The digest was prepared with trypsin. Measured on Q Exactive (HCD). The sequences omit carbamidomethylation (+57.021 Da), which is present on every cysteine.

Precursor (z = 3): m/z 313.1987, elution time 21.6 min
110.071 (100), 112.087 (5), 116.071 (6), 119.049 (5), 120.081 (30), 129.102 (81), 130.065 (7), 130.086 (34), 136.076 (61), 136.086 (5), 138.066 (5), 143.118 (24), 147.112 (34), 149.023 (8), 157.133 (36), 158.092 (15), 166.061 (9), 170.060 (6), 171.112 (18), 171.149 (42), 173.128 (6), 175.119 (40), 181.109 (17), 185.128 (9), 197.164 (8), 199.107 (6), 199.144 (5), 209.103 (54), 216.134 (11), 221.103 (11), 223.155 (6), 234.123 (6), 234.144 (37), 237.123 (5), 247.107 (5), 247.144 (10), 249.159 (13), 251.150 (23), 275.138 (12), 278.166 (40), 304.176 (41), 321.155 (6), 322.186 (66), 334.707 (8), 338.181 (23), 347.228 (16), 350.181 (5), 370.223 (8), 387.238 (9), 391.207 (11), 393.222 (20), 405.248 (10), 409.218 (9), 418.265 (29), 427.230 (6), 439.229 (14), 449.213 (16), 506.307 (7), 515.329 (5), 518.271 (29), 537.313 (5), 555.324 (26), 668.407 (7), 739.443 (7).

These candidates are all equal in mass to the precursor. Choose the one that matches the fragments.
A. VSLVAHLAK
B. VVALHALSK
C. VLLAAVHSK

B; VVALHALSK. The number of matched b and y ions is 2 for A, 11 for B and 2 for C.

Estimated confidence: very high, 99%
Interpreted peaks: y1 at 147.112; y2 at 234.144; y3 at 347.228; y4 at 418.265; y5 at 555.324; y5(2+) at 278.166; y6 at 668.407; y6(2+) at 334.707; y7 at 739.443; y7(2+) at 370.223; b2 at 199.144; y1-H2O at 129.102; y1-NH3 at 130.086; y2-H2O at 216.134; y5-H2O at 537.313; b8-H2O(2+) at 387.238; a2 at 171.149; int ALH at 322.186; int ALHA at 393.222; int HALS at 409.218; immonium H at 110.071